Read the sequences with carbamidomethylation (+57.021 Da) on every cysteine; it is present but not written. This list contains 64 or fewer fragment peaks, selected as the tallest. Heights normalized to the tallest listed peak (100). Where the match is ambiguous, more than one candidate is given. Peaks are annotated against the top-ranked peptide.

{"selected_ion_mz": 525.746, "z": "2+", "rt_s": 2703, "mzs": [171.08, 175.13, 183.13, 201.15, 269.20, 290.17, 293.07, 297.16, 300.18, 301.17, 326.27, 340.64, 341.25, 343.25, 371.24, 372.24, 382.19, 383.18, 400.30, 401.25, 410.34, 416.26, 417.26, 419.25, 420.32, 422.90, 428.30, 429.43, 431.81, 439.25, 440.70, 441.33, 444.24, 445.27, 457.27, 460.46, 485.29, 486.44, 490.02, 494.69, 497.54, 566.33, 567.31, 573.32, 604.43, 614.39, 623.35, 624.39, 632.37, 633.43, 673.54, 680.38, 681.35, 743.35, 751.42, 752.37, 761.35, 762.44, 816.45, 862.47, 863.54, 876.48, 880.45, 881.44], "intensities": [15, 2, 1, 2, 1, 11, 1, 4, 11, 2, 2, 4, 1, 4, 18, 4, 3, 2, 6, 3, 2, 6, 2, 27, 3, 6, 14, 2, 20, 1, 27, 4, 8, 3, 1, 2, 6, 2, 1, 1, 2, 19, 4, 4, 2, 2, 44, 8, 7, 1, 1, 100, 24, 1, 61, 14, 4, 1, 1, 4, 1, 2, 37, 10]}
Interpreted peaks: 175.13 y_1, 290.17 y_2, 419.25 y_3, 566.33 y_4, 623.35 y_5, 680.38 y_6, 340.64 y_6++, 751.42 y_7, 880.45 y_8, 440.70 y_8++, 171.08 b_2, 300.18 b_3, 371.24 b_4, 428.30 b_5, 485.29 b_6, 632.37 b_7, 761.35 b_8, 876.48 b_9, 862.47 y_8-H2O, 431.81 y_8-H2O++, 614.39 b_7-H2O, 343.25 a_4, 400.30 a_5, 372.24 b_4 isotope, 420.32 y_3 isotope, 429.43 b_5 isotope, 486.44 b_6 isotope, 567.31 y_4 isotope, 624.39 y_5 isotope, 633.43 b_7 isotope, 681.35 y_6 isotope, 752.37 y_7 isotope, 762.44 b_8 isotope, 863.54 y_8-H2O isotope, 881.44 y_8 isotope
Proposed peptide: GIEAGGFEDR (99%)
PTMs: none
Molecular formula: C44H67N13O17
Theoretical neutral mass: 1049.4778 Da
Matched intensity: 88%
Source protein: DUF1410 domain-containing protein (mhp446, Q600K9)
Location: 1671-1680
Taxon: Mesomycoplasma hyopneumoniae
Order not fixed by the main ion series: G1-I2

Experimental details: The study's record names Mesomycoplasma hyopneumoniae 232 and Mycoplasma feriruminatoris. Sample details: strain: 232; material: cells; medium: Hayflick medium without glucose with 0.5% sodium pyruvate; time: 48 h growth. Proteins were cut into peptides with trypsin. For these measurements the instrument was LTQ Orbitrap Velos and fragmentation was done by CID. Fragments were measured at unit resolution, so match them within 0.5 m/z.